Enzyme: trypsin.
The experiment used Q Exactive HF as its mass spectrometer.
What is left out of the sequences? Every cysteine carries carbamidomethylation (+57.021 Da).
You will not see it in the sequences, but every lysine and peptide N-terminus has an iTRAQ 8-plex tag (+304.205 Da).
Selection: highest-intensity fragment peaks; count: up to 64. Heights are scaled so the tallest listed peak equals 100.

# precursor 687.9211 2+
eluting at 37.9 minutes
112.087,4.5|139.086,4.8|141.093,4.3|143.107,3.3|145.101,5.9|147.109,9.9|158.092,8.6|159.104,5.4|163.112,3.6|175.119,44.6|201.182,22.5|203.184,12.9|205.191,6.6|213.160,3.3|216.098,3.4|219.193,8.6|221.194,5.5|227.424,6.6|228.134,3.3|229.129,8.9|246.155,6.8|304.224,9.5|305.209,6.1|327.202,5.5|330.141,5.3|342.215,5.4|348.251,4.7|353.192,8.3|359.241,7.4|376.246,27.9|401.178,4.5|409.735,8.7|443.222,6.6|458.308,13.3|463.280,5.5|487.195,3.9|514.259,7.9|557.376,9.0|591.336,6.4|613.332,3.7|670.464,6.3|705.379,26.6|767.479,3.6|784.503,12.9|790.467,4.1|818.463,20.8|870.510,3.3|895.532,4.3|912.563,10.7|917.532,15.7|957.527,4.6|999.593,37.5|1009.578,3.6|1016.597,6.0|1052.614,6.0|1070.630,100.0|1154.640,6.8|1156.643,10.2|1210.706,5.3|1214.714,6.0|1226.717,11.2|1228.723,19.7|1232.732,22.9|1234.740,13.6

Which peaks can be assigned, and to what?
175.12 = y1 +R, 246.16 = y2 +A, 359.24 = y3 +L, 458.31 = y4 +V, 557.38 = y5 +V, 670.46 = y6 +L, 784.50 = y7 +N, 912.56 = y8 +Q, 999.59 = y9 +S, 376.25 = b1 +A, 463.28 = b2 +S, 591.34 = b3 +Q, 705.38 = b4 +N, 818.46 = b5 +L, 917.53 = b6 +V, 1016.60 = b7 +V, 158.09 = y1-NH3, 229.13 = y2-NH3, 342.22 = y3-NH3, 767.48 = y7-NH3, 895.53 = y8-NH3, 348.25 = a1, 790.47 = a5, 213.16 = int LV, 216.10 = int SQ, 228.13 = int NL, 327.20 = int NLV, 330.14 = int SQN, 443.22 = int SQNL, 112.09 = immonium R-NH3

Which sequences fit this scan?
#1 ASQNLVVLAR (confidence 0.99)